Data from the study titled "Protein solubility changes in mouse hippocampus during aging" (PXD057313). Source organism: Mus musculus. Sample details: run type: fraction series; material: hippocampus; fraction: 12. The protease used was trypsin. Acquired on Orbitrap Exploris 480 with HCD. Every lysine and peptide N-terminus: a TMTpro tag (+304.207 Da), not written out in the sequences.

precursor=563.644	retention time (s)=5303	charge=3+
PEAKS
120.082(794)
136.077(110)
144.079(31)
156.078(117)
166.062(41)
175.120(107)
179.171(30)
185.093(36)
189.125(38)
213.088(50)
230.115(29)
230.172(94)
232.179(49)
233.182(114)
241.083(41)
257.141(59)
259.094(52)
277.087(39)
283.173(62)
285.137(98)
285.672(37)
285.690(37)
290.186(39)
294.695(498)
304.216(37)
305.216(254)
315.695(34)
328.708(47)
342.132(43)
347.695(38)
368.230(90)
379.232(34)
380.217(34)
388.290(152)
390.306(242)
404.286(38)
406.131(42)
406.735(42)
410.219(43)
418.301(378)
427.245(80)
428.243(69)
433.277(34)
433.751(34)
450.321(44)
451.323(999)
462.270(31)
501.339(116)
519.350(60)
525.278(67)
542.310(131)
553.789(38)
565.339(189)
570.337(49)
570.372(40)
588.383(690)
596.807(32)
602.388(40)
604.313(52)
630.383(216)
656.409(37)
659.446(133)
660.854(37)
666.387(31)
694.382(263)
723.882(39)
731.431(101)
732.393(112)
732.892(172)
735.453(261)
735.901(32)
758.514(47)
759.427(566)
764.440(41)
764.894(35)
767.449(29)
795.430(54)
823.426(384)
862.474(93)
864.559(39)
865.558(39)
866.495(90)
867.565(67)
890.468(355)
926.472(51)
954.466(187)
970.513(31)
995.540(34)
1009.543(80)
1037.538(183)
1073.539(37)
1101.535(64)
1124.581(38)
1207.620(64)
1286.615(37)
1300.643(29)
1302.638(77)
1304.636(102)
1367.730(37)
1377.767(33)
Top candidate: IM(ox)EEMFHK 99%
PTMs: oxidation on M2; Formula: C63[13C]14H123N13[15N]4O20S2; Monoisotopic mass: 1687.8923 Da; Explained intensity: 68%; Bonds covered: 7 of 7; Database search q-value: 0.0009; Protein: Voltage-dependent calcium channel subunit alpha-2/delta-3 (Cacna2d3, Q9Z1L5); Measured neutral mass: 1687.910 Da
Peak annotations:
Imm-F: 120.082
internal-EE-H2O: 241.083
internal-FH-CO: 257.141
internal-EE: 259.094
internal-M(ox)E: 277.087
internal-FH: 285.137
y2++: 294.695
intact tag: 305.216
y3++: 368.230
a1+: 390.306
internal-M(ox)EE: 406.131
b1+: 418.301
y4++: 433.751
y1+: 451.323
b2-CH4SO+: 501.339
prec-CH4SO+++: 542.310
y6-H2O++: 553.789
b2+: 565.339
y2-H2O+: 570.372
y2+: 588.383
b3-CH4SO+: 630.383
a3+: 666.387
b3+: 694.382
y3+: 735.453
b4-CH4SO+: 759.427
a4+: 795.430
b4+: 823.426
y4+: 866.495
b5-CH4SO+: 890.468
a5+: 926.472
b5+: 954.466
y5+: 995.540
b6-CH4SO+: 1037.538
a6+: 1073.539
b6+: 1101.535
y6+: 1124.581
y7-CH4SO+: 1207.620